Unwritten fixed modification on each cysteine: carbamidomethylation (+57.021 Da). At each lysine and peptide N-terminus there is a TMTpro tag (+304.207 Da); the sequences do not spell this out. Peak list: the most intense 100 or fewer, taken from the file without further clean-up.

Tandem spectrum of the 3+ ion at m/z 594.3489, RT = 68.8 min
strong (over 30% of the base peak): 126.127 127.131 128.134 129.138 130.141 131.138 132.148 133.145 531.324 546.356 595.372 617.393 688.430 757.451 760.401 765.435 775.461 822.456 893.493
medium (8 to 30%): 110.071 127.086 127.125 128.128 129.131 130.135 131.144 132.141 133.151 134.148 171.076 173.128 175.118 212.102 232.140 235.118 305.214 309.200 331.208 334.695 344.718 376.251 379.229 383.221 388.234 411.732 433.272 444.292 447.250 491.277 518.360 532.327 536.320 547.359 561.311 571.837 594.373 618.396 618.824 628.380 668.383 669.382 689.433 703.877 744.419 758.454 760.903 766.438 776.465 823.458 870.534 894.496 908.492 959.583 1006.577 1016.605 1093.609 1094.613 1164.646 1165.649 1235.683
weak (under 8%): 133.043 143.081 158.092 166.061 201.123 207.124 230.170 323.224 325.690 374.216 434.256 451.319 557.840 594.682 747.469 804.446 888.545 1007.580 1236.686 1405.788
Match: AGLAASLAGPHSIVGR
Confidence in the match: 0.99
Modified residues: only the fixed ones
Formula: C72[13C]7H134N22[15N]2O22
Precursor error: -1.8 ppm
Matched intensity: 82%
Backbone bonds with an ion: 15 of 15
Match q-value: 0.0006
Source protein: Extracellular superoxide dismutase [Cu-Zn] (SOD3, P08294)
Protein's organism: Homo sapiens
Measured neutral mass: 1780.025 Da
Residues the ladder does not order: none
Interpreted peaks: tag reporter 132.148, y8 822.456, y9 893.493, b4 617.393, b3 546.356, b6 775.461, y5 531.324, b6-H2O 757.451, b5 688.430, y7 765.435, tag reporter 131.138, tag reporter 129.138, tag reporter 127.131, tag reporter 128.134, tag reporter 130.141, tag reporter 126.127, tag reporter 133.145, tag reporter 131.144, y11 1093.609, y6 668.383, tag reporter 134.148, tag reporter 130.135, tag reporter 128.128, tag reporter 129.131, y9 iso1 894.496, tag reporter 132.141, b2 433.272, tag reporter 133.151, tag reporter 127.125, y6++ 334.695, y8 iso1 823.458, imm. H 110.071, y10 1006.577, y1 175.118, y13 1235.683, y12 1164.646, internal PH 235.118, y9++ 447.250, y8++ 411.732, y7++ 383.221, y3 331.208, y4 444.292, y2 232.140, b4 iso1 618.396, y11 iso1 1094.613, b1 376.251, y7 iso1 766.438, b9 1016.605, b6 iso1 776.465, a3 518.360, cleaved tag 305.214, b8 959.583, b6-H2O iso1 758.454, y6 iso1 669.382, b7-H2O 870.534, internal SL-CO 173.128, b3 iso1 547.359, b5 iso1 689.433, y12 iso1 1165.649, y5 iso1 532.327, y15 1405.788, b7 888.545, y6-H2O++ 325.690, y13 iso1 1236.686, internal PH-CO 207.124, internal AA 143.081, y7-H2O++ 374.216, y1-NH3 158.092, a6 747.469, y10 iso1 1007.580, y8-H2O 804.446, internal SL 201.123

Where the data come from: The material is from Homo sapiens. The proteins were cleaved with trypsin. Spectra from Orbitrap Exploris 480, fragmentation method HCD.